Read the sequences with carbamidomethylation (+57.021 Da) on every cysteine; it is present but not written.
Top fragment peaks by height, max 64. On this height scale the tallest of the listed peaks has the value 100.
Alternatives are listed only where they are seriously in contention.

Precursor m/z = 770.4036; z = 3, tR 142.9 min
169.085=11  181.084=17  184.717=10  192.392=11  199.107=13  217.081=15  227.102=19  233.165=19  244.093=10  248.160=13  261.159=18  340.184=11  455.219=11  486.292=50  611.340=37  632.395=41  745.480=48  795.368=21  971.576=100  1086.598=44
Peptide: LFQYDGALSEVDPEISALITK, fairly confident
PTMs: none
Monoisotopic mass: 2308.1838 Da
Share of listed intensity explained: 88%
Backbone bonds with an ion: 7 of 20
Protein: Serine hydroxymethyltransferase (CHLRE_09g411900v5, A8J4R9)
What each peak is: 199.107 = PE-CO internal | 217.081 = SE internal | 227.102 = PE internal | 233.165 = a2 | 244.093 = DGA internal | 248.160 = y2 | 261.159 = b2 | 340.184 = PEI internal | 486.292 = y9 2+ | 611.340 = PEISAL internal | 632.395 = y6 | 745.480 = y7 | 795.368 = b7 | 971.576 = y9 | 1086.598 = y10

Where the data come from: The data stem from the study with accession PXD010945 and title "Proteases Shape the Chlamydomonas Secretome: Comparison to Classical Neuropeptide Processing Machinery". Sample from Chlamydomonas reinhardtii. Recorded for this sample: material: soluble secretome of mating gametes; extract: SDS-PAGE gel slice, tryptic digest. The peptides result from digestion with trypsin. Tandem mass spectra were obtained on Orbitrap Fusion.